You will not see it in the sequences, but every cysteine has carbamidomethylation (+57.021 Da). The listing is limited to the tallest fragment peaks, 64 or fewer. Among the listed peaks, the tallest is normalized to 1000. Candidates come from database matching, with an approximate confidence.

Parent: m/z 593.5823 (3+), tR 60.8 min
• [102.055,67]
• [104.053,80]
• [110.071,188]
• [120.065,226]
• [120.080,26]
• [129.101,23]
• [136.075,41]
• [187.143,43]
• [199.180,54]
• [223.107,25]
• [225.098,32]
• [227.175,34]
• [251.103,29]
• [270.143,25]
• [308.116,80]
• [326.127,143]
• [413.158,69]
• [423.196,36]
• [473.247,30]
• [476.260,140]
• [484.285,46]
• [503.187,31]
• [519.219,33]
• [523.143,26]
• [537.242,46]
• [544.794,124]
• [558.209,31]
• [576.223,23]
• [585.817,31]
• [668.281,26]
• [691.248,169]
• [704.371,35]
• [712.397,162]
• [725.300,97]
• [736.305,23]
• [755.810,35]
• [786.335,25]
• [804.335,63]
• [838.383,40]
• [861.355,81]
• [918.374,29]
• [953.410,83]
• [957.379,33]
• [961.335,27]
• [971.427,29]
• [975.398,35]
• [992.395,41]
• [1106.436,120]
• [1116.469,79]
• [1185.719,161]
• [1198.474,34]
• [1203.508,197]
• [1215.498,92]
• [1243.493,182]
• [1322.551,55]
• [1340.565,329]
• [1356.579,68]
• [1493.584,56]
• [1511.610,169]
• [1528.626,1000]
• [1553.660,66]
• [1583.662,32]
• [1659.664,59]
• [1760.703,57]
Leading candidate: GMHSYDLGMNHLGDMT (0.99)
Formula: C73H111N21O25S3 | Mass error: +1.6 ppm | Explained intensity: 62% | Bonds covered: 12 of 15 | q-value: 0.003 | Protein: Cathepsin S (CTSS, P25774) | Order taken from the database: G1-H3, G13-D14
Assigned peaks: y1-H2O (102.055), imm(M) (104.053), imm(H) (110.071), y1 (120.065), imm(Y) (136.075), int HS (225.098), y2 (251.103), b3-H2O (308.116), b3 (326.127), b4 (413.158), int HLGD (423.196), int HSYD (503.187), b5-H2O (558.209), b5 (576.223), b6 (691.248), b14-H2O 2+ (755.810), b7 (804.335), b8 (861.355), y8 (918.374), y9-H2O (957.379), y9 (975.398), b9 (992.395), b10 (1106.436), y11 (1203.508), a11 (1215.498), b11 (1243.493), b12 (1356.579), b14-NH3 (1511.610), b14 (1528.626), b15 (1659.664)

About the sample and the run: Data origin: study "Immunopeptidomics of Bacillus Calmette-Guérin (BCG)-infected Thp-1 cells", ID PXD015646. Enzyme: none (no digestion step). Acquired on Orbitrap Fusion Lumos.